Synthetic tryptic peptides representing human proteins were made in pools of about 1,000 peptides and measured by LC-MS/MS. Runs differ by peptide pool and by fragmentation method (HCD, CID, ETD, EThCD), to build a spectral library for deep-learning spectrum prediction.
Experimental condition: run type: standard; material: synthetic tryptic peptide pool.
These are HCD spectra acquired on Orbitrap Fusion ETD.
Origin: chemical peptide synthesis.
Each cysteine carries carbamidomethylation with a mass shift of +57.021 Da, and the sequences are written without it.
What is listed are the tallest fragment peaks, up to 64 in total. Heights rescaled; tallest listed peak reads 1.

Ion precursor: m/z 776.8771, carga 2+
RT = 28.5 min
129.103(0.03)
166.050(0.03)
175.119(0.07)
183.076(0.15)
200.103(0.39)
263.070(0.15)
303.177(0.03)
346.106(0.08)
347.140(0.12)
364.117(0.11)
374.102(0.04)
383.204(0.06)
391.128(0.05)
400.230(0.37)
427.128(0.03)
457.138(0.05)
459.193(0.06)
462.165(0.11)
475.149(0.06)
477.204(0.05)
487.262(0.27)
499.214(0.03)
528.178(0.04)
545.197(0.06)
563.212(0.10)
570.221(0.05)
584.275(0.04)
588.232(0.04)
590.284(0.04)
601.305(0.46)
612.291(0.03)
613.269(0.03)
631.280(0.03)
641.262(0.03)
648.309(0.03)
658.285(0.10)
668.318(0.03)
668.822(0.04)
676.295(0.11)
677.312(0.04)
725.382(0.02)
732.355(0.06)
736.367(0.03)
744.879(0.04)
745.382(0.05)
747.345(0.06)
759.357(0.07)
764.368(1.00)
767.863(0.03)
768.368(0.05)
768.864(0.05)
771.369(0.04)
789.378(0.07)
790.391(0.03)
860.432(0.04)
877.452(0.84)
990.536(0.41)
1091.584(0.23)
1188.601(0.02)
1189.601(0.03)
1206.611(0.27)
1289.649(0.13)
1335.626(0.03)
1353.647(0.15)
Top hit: AQM[+15.9949]DTLLYNSPGAR
Probability correct: 99%
Molecular formula: C65H105N19O23S
Matched intensity: 90%
Residues whose order the peaks leave open: A1-Q2, G12-A13
Interpreted peaks: 175.12 -> y1, 303.18 -> y3, 400.23 -> y4, 487.26 -> y5, 601.31 -> y6, 764.37 -> y7, 877.45 -> y8, 990.54 -> y9, 1091.58 -> y10, 1206.61 -> y11, 1353.65 -> y12, 200.10 -> b2, 347.14 -> b3, 462.17 -> b4, 563.21 -> b5, 676.30 -> b6, 789.38 -> b7, 383.20 -> y4-NH3, 584.28 -> y6-NH3, 747.35 -> y7-NH3, 860.43 -> y8-NH3, 1188.60 -> y11-H2O, 1289.65 -> y12-CH4SO, 1335.63 -> y12-H2O, 668.32 -> y12-H2O^2, 732.36 -> y13-H2O^2, 183.08 -> b2-NH3, 499.21 -> b5-CH4SO, 545.20 -> b5-H2O, 612.29 -> b6-CH4SO, 658.29 -> b6-H2O, 725.38 -> b7-CH4SO, 771.37 -> b7-H2O, 648.31 -> a6, 744.88 -> precursor-CH4SO^2, 767.86 -> precursor-H2O^2, 768.37 -> precursor-NH3^2, 263.07 -> int(M[+15.9949]D), 346.11 -> int(M[+15.9949]DT-H2O), 364.12 -> int(M[+15.9949]DT), 391.13 -> int(QM[+15.9949]D), 477.20 -> int(M[+15.9949]DTL), 668.82 -> y12-H2O^2 isotope, 745.38 -> precursor-CH4SO^2 isotope, 768.86 -> precursor-NH3^2 isotope, 790.39 -> b7 isotope, 1189.60 -> y11-H2O isotope